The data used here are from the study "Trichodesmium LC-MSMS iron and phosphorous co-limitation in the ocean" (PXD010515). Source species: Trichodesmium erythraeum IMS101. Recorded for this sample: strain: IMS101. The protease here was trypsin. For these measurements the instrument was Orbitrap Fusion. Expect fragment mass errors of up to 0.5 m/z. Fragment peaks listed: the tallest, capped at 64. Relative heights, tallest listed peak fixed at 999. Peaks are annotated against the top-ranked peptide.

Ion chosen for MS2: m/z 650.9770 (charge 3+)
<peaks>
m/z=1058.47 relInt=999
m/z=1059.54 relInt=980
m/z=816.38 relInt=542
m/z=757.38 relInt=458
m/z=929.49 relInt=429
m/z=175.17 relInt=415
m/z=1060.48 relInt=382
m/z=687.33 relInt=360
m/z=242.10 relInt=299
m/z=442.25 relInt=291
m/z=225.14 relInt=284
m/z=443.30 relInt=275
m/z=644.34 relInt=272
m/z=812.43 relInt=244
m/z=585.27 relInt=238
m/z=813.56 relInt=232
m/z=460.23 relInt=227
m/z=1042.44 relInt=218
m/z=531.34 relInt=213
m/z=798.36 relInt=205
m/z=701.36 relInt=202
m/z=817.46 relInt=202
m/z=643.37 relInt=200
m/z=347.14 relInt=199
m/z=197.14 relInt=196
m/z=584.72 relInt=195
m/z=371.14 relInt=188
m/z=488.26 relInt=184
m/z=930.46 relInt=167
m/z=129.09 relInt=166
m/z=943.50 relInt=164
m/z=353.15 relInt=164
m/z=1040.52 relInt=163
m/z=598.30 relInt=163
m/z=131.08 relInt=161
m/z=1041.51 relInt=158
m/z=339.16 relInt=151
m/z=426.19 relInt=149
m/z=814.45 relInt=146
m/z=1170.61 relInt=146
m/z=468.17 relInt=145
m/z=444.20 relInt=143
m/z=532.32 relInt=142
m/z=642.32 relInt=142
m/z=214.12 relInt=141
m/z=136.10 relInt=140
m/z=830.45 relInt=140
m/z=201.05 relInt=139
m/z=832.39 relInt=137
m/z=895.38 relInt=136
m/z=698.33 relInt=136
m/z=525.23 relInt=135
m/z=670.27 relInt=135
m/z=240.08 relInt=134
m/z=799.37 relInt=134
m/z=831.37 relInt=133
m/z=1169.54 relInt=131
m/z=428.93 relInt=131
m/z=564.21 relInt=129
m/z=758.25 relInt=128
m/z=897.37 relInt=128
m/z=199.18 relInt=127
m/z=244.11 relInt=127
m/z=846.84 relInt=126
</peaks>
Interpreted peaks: 488.26 y4, 798.36 y6, 698.33 y11(2+), 242.10 b2, 687.33 b6, 129.09 y1-H2O, 225.14 b2-NH3, 353.15 b3-NH3, 670.27 b6-NH3, 214.12 a2, 468.17 b4-NH3 or y7(2+), 136.10 immonium Y, 799.37 y6 13C
Interpretation: QLQDAMLDTHFYFGHK - 90%
Mods: none
Elemental formula: C89H127N23O25S
Theoretical neutral mass: 1949.9094 Da
Precursor mass error: -0.1 ppm
Intensity explained: 17%
Backbone bonds with an ion: 5 of 15
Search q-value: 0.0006
Source protein: Nitrogenase iron-molybdenum cofactor biosynthesis protein NifE (nifEN, Q9KJL7)
Residues: 786-801
Observed mass: 1949.909 Da
Order taken from the database: Q1-L2, Q3-A5, L7-H10, F11-Y12, F13-K16